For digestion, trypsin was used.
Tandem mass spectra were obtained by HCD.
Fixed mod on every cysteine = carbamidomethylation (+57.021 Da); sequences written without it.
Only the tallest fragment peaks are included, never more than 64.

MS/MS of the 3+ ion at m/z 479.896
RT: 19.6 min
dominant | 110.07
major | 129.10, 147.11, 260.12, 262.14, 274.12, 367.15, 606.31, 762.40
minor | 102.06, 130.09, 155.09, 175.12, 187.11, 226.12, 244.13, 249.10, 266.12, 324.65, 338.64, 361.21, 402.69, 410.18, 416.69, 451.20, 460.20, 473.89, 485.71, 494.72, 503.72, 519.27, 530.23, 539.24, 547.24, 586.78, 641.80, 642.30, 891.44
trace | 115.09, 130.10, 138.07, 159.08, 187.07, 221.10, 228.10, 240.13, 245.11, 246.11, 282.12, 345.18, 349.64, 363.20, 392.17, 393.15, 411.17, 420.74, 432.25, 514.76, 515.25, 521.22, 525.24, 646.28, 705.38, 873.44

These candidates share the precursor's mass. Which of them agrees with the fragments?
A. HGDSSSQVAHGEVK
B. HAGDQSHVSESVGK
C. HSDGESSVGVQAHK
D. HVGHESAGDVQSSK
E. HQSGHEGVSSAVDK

Answer: E

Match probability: 0.99
Labelled peaks:
102.06 E immonium
110.07 H immonium
129.10 y1-H2O
130.09 y1-NH3
147.11 y1
159.08 int(SA)
187.07 int(EG)
187.11 int(VS)
228.10 int(SSA-H2O)
244.13 y2-H2O
245.11 y2-NH3
246.11 int(SSA)
249.10 b2-NH3
262.14 y2
266.12 b2
274.12 b5^2
282.12 int(SGH)
338.64 b6^2
345.18 int(VSSA)
361.21 y3
367.15 b7^2
392.17 b4-H2O
393.15 b4-NH3
410.18 b4
416.69 b8^2
432.25 y4
451.20 b9-H2O^2
460.20 b9^2
473.89 p-H2O^3
494.72 b10-H2O^2
503.72 b10^2
514.76 y10^2
519.27 y5
530.23 b11-H2O^2
539.24 b11^2
547.24 b5
586.78 y12^2
606.31 y6
641.80 y13-H2O^2
642.30 y13-NH3^2
646.28 b13^2
705.38 y7
762.40 y8
873.44 y9-H2O
891.44 y9